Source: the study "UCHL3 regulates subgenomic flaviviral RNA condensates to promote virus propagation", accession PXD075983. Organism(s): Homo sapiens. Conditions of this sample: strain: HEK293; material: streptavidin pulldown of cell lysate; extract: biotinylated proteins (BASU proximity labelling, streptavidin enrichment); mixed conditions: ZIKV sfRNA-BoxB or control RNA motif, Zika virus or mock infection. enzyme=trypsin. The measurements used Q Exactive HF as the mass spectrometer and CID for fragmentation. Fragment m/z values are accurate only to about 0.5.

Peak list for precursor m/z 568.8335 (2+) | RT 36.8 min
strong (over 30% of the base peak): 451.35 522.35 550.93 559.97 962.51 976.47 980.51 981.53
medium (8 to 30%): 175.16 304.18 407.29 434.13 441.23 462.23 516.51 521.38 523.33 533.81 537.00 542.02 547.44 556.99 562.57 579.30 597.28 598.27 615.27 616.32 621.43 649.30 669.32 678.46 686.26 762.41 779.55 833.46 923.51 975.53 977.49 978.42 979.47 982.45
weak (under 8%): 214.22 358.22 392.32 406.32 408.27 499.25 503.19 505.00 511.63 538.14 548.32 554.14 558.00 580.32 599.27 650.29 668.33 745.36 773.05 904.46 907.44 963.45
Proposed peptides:
1. NVGSTGVAK(tmtpro), 0.99
Modified residues: a TMTpro tag on K9; Formula: C42[13C]7H86N12[15N]2O16; Bond coverage: 6 of 8; Protein: Mediator of RNA polymerase II transcription subunit 1 (MED1, Q15648); Protein positions: 1383-1391; Organism: Homo sapiens; Measured neutral mass: 1135.652 Da
Peak annotations: 522.35: y2+ | 559.97: precursor-H2O++ | 451.35: y1+ | 598.27: b7-NH3+ | 615.27: b7+ | 678.46: y4+ | 669.32: b8-NH3+ | 621.43: y3+ | 923.51: y7+ | 462.23: y7++ | 686.26: b8+ | 779.55: y5+ | 523.33: y2+ M+1 | 597.28: b7-H2O+ | 441.23: b5-H2O+ | 499.25: b6-NH3+ | 358.22: b4+ | 668.33: b8-H2O+ | 214.22: b2+ | 599.27: b7-NH3+ M+1